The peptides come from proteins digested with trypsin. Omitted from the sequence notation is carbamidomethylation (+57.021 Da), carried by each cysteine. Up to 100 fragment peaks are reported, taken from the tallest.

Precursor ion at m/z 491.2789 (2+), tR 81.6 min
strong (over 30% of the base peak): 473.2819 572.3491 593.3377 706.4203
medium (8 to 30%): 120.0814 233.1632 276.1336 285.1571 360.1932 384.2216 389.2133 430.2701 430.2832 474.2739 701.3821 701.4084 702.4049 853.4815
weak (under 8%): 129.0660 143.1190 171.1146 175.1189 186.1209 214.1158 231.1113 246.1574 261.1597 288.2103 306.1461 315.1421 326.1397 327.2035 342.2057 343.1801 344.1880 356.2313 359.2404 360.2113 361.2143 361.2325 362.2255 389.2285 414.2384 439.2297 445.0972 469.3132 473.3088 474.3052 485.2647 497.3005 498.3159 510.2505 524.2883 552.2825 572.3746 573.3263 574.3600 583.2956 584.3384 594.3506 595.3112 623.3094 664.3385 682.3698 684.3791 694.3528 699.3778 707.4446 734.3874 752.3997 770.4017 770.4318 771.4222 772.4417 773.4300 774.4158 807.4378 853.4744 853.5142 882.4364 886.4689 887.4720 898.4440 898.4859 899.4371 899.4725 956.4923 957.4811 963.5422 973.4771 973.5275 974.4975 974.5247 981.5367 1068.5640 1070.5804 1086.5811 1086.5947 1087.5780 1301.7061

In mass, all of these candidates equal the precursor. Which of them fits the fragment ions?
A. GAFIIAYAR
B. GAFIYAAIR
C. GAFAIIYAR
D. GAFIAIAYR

B = GAFIYAAIR.

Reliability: firm, 99%
Fragment annotation:
120.0814 F immonium
129.0660 b2
175.1189 y1
276.1336 b3
306.1461 internal YAA
359.2404 y3
389.2133 b4
430.2832 y4
524.2883 a5
552.2825 b5
593.3377 y5
623.3094 b6
694.3528 b7
706.4203 y6
807.4378 b8
853.4815 y7